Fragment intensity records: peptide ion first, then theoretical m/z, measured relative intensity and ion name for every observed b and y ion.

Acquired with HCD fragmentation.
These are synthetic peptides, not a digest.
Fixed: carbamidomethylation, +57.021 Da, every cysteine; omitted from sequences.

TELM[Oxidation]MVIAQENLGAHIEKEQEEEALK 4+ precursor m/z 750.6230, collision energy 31
147.113,39 (y1)|231.098,100 (b2)|
260.197,19 (y2)|331.234,11 (y3)|
344.182,49 (b3)|460.277,8 (y4)|
491.217,48 (b4)|575.300,8 (y15 3+)|
589.319,10 (y5)|616.804,6 (y10 2+)|
622.258,21 (b5)|718.362,17 (y6)|
721.326,33 (b6)|722.694,12 (y19 3+)|
741.875,60 (y12 2+)|760.389,23 (y20 3+)|
761.377,13 (b20 3+)|777.394,15 (y13 2+)|
793.411,10 (y21 3+)|805.905,57 (y14 2+)|
834.410,21 (b7)|846.420,21 (y7)|
847.405,12 (b22 3+)|862.447,25 (y15 2+)|
884.442,10 (b16 2+)|919.468,46 (y16 2+)|
975.463,42 (y8)|983.989,40 (y17 2+)|
1033.506,15 (b9)|1048.019,21 (y18 2+)|
1083.537,62 (y19 2+)|1103.558,13 (y9)|
1140.079,16 (y20 2+)|1141.561,13 (b20 2+)|
1232.600,14 (y10)

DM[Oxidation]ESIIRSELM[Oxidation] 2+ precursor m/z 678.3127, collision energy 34
166.053,100 (y1)|263.070,45 (b2)|
279.137,27 (y2)|392.112,17 (b3)|
479.144,6 (b4)|651.313,22 (y5)|
764.397,35 (y6)|861.413,6 (b7)|
877.481,20 (y7)|964.513,37 (y8)|
1077.488,15 (b9)|1093.556,30 (y9)

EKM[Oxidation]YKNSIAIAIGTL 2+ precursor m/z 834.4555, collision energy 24
132.102,4 (y1)|233.150,18 (y2)|
258.145,4 (b2)|290.171,14 (y3)|
403.255,24 (y4)|405.180,3 (b3)|
474.292,36 (y5)|541.271,10 (b9 2+)|
587.376,8 (y6)|597.813,20 (b10 2+)|
633.332,100 (b11 2+)|689.874,78 (b12 2+)|
696.339,5 (b5)|718.384,32 (b13 2+)|
768.908,50 (b14 2+)|810.381,3 (b6)|
1010.498,14 (b8)|1081.535,16 (b9)|
1194.619,52 (b10)|1263.731,4 (y12)|
1265.656,48 (b11)|1378.740,13 (b12)|
1410.766,5 (y13)|1435.761,7 (b13)

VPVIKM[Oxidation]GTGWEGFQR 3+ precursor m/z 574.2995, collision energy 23
175.119,5 (y1)|197.128,35 (b2)|
254.137,1 (y4 2+)|296.197,13 (b3)|
303.178,3 (y2)|318.659,2 (y5 2+)|
409.281,7 (b4)|411.698,7 (y6 2+)|
421.744,3 (b8 2+)|440.209,2 (y7 2+)|
450.246,6 (y3)|450.255,6 (b9 2+)|
507.267,53 (y4)|543.294,12 (b10 2+)|
592.761,2 (y10 2+)|607.816,19 (b11 2+)|
636.310,37 (y5)|656.809,26 (y11 2+)|
709.860,2 (b13 2+)|713.351,52 (y12 2+)|
762.885,100 (y13 2+)|773.890,3 (b14 2+)|
811.411,76 (y14 2+)|822.389,4 (y6)|
879.411,10 (y7)|899.502,3 (b9)|
1037.480,3 (y9)|1085.581,2 (b10)|
1184.515,3 (y10)

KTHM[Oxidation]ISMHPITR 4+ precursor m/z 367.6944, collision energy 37
175.119,32 (y1)|184.108,1 (b3 2+)|
243.655,25 (y4 2+)|276.167,38 (y2)|
312.185,12 (y5 2+)|357.684,2 (b6 2+)|
367.209,5 (b3)|389.251,56 (y3)|
421.221,4 (y7 2+)|477.763,1 (y8 2+)|
486.303,100 (y4)|514.244,1 (b4)|
623.362,8 (y5)|714.360,1 (b6)|
754.403,3 (y6)|841.435,8 (y7)

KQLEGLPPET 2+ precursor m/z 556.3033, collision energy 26
120.066,13 (y1)|249.108,1 (y2)|
257.161,2 (b2)|335.200,1 (b6 2+)|
346.161,18 (y3)|370.245,3 (b3)|
383.727,16 (b7 2+)|432.253,4 (b8 2+)|
443.214,100 (y4)|496.774,4 (b9 2+)|
499.287,4 (b4)|556.298,31 (y5)|
556.309,31 (b5)|613.319,1 (y6)|
669.393,91 (b6)|742.362,1 (y7)|
766.446,15 (b7)|855.446,1 (y8)|
863.499,1 (b8)|992.541,11 (b9)

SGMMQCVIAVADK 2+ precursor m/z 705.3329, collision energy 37
145.061,6 (b2)|147.113,40 (y1)|
262.140,52 (y2)|276.101,91 (b3)|
333.177,100 (y3)|407.142,13 (b4)|
432.245,60 (y4)|503.282,85 (y5)|
535.200,4 (b5)|616.366,61 (y6)|
715.435,34 (y7)|794.299,3 (b7)|
875.466,57 (y8)|1003.524,31 (y9)|
1134.565,6 (y10)

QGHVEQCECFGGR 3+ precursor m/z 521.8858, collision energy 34
175.119,34 (y1)|232.140,7 (y2)|
276.132,4 (b5 2+)|289.162,56 (y3)|
298.634,2 (y5 2+)|323.146,17 (b3)|
340.162,7 (b6 2+)|422.215,9 (b4)|
436.230,76 (y4)|551.257,27 (b5)|
596.261,100 (y5)|679.316,23 (b6)|
725.304,38 (y6)|885.334,19 (y7)|
968.389,3 (b8)

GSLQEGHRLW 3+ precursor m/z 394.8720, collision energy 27
145.061,27 (b2)|205.097,26 (y1)|
258.145,1 (b3)|306.174,10 (y4 2+)|
318.181,6 (y2)|334.685,16 (y5 2+)|
399.206,19 (y6 2+)|463.236,65 (y7 2+)|
474.282,21 (y3)|489.759,4 (b9 2+)|
519.778,100 (y8 2+)|563.294,9 (y9 2+)|
611.341,13 (y4)|668.363,49 (y5)|
797.405,65 (y6)|925.464,7 (y7)

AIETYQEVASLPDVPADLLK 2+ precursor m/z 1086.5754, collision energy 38
147.113,8 (y1)|185.128,30 (b2)|
260.197,7 (y2)|314.171,10 (b3)|
373.281,12 (y3)|415.219,12 (b4)|
488.308,10 (y4)|559.345,3 (y5)|
578.282,4 (b5)|656.398,100 (y6)|
706.341,3 (b6)|755.466,24 (y7)|
835.383,6 (b7)|870.493,2 (y8)|
934.452,3 (b8)|967.546,41 (y9)|
1005.489,4 (b9)|1080.630,5 (y10)|
1092.521,3 (b10)|1167.662,7 (y11)|
1238.699,10 (y12)|1337.767,2 (y13)|
1466.810,2 (y14)

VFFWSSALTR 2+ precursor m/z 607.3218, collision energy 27
175.119,2 (y1)|247.144,72 (b2)|
276.167,4 (y2)|389.251,4 (y3)|
394.213,23 (b3)|410.719,3 (y7 2+)|
460.288,7 (y4)|484.253,18 (y8 2+)|
547.320,22 (y5)|557.788,4 (y9 2+)|
580.292,4 (b4)|634.352,93 (y6)|
667.324,1 (b5)|820.431,82 (y7)|
825.393,1 (b7)|967.500,100 (y8)|
1114.568,8 (y9)

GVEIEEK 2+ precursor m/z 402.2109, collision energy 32
147.113,74 (y1)|157.097,94 (b2)|
276.155,85 (y2)|286.140,16 (b3)|
405.198,77 (y3)|518.282,54 (y4)|
647.325,100 (y5)

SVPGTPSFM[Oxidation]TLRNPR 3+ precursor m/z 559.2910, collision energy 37
175.119,12 (y1)|187.108,17 (b2)|
272.172,13 (y2)|328.204,2 (y5 2+)|
378.727,3 (y6 2+)|386.215,6 (y3)|
452.245,2 (y7 2+)|525.779,7 (y8 2+)|
569.295,22 (y9 2+)|617.822,100 (y10 2+)|
668.346,16 (y11 2+)|696.856,64 (y12 2+)|
745.383,30 (y13 2+)